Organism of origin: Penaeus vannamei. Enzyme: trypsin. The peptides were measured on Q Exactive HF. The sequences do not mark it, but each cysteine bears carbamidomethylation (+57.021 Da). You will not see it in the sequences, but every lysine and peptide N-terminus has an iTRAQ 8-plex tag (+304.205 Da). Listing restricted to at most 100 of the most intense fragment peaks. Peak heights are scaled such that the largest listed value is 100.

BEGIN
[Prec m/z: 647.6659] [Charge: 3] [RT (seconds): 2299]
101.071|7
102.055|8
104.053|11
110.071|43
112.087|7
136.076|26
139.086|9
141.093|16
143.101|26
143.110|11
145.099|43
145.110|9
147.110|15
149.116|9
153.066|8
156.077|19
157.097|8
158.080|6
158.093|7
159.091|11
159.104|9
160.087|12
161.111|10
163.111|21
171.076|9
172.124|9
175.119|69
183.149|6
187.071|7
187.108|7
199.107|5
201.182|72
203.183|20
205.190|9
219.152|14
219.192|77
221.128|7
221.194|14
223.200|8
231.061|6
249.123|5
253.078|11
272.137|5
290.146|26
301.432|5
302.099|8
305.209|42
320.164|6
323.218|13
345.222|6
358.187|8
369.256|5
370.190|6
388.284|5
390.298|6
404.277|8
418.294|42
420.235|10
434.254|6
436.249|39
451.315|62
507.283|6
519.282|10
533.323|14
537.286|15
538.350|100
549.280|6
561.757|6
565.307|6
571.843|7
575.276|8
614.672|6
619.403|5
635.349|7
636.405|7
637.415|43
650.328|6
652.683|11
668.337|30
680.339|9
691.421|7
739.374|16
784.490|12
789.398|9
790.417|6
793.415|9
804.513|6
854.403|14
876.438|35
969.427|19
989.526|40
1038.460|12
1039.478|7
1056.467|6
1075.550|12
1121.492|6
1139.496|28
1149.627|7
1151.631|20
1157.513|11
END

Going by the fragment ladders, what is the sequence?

The uncharged mass of the precursor at m/z 647.6659 (3+) is 1939.976 Da.

The y series is read from the C-terminus and starts from water plus a proton (19.018):
y1 451.315: +432.297 = K(+304.21)
y2 538.350: +87.035 = S
y3 637.415: +99.065 = V
y4 784.490: +147.075 = F
Whole peptide (MH+) minus the last y ion: 1156.49 = an unread stretch

For the b series, read from the N-terminus and start from a proton (1.007):
b1 436.249: +435.242 = M with the terminal +304.21
b3 668.337: +232.088 = a mass that would fit M + T
b4 739.374: +71.037 = A
b5 854.403: +115.029 = D
b6 969.427: +115.024 = D
b7 1056.467: +87.040 = S
b8 1157.513: +101.046 = T

Together the steps give M[232.088 Da]ADDSTFVSK, with each open stretch written as its mass.

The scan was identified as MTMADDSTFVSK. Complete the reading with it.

232.088 = TM (calculated 232.088)
Its calculated mass is 1939.984 Da, and the precursor gives 1939.976.

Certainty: near certain
Fragment ions:
m/z 451.315: y1
m/z 538.350: y2
m/z 637.415: y3
m/z 784.490: y4
m/z 436.249: b1
m/z 668.337: b3
m/z 739.374: b4
m/z 854.403: b5
m/z 969.427: b6
m/z 1056.467: b7
m/z 1157.513: b8
m/z 619.403: y3-H2O
m/z 519.282: b2-H2O
m/z 650.328: b3-H2O
m/z 1038.460: b7-H2O
m/z 1139.496: b8-H2O
m/z 302.099: internal ADD
m/z 104.053: Imm-M
m/z 305.209: whole tag